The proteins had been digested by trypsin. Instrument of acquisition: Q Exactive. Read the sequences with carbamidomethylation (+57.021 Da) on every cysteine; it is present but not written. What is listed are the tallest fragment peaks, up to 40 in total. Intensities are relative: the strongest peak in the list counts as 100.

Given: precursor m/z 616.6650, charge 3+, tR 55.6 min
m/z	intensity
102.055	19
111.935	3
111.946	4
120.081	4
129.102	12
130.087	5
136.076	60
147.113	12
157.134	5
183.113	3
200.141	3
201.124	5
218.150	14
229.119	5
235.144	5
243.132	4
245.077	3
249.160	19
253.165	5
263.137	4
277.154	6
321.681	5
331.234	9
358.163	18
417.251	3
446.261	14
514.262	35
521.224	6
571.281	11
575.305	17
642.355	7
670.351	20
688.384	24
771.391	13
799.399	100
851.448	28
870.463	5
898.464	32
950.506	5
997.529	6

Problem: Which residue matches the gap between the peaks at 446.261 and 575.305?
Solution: The peaks are 129.044 apart, matching glutamate (E) with residue mass 129.043.

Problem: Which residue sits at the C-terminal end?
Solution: K, that is, lysine.

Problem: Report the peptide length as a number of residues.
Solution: Length: 16 residues.

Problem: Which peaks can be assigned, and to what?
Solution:
102.055: imm. E
129.102: y1-H2O
130.087: y1-NH3
136.076: imm. Y
147.113: y1
200.141: y2-H2O
201.124: y2-NH3
218.150: y2
229.119: int(VE)
235.144: int(VY-CO)
243.132: int(LE)
245.077: int(EN(+0.98))
249.160: int(YL-CO)
253.165: b2-NH3
263.137: int(VY)
277.154: int(YL)
331.234: y3
358.163: int(LED)
446.261: y4
514.262: b4
521.224: int(YLED)
571.281: b5
575.305: y5
642.355: a6
670.351: b6
688.384: y6
799.399: b7
851.448: y7
870.463: a8
898.464: b8
997.529: b9

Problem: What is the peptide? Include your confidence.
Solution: LREN(+0.98)GVEVVYLEDLAK
Probability: 98%

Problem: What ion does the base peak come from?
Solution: m/z 799.399 is assigned as b7, that is, the first 7 residues (LRENGVE), charge 1+.

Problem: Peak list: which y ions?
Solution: y1, y2, y3, y4, y5, y6 and y7.

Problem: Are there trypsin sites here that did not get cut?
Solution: Missed after R2; count 1.

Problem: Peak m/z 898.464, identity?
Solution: m/z 898.464: b8, the first 8 residues (LRENGVEV), charge 1+.